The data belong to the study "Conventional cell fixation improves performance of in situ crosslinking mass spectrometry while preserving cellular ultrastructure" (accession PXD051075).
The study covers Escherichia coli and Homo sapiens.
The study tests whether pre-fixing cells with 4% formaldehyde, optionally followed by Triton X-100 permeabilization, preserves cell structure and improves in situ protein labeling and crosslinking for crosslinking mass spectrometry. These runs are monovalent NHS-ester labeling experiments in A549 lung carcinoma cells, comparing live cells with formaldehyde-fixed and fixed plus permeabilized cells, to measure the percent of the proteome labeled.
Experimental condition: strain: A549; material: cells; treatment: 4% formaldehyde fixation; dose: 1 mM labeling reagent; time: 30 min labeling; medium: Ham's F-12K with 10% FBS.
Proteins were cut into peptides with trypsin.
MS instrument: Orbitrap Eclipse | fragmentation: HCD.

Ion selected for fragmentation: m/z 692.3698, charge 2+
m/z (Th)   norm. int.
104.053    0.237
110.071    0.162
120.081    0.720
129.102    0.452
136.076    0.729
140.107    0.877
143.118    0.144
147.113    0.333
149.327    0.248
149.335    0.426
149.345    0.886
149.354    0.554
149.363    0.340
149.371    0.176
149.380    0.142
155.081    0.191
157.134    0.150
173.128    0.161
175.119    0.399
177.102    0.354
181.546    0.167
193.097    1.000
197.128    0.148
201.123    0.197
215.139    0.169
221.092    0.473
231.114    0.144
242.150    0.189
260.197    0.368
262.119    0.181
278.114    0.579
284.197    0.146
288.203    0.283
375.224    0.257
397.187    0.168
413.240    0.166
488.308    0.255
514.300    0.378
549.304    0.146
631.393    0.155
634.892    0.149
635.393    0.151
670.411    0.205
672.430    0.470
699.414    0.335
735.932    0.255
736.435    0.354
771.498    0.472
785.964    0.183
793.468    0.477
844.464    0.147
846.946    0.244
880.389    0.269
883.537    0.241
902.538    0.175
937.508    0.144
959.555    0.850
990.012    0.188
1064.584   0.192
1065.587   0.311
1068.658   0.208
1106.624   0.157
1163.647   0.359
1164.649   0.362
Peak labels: 147.113 y1 +K, 260.197 y2 +L, 375.224 y3 +D, 488.308 y4 +I, 672.430 y5 +K[+56.0262], 771.498 y6 +V, 902.538 y7 +M, 959.555 y8 +G, 1106.624 y9 +F, 1163.647 y10 +G, 221.092 b2 +GY, 278.114 b3 +G, 129.102 y1-H2O, 193.097 a2, 262.119 internal GFG, 413.240 internal K[+56.0262]ID, 104.053 immonium M, 120.081 immonium F, 136.076 immonium Y, 1164.649 y10 isotope
Ranking:
- GYGFGMVK[+56.0262]IDLK | 0.90
PTMs: propionylation on K8
Molecular formula: C65H102N14O17S
Theoretical neutral mass: 1382.7268 Da
Explained intensity: 43%
Bonds covered: 10 of 11
Order taken from the database: G1-Y2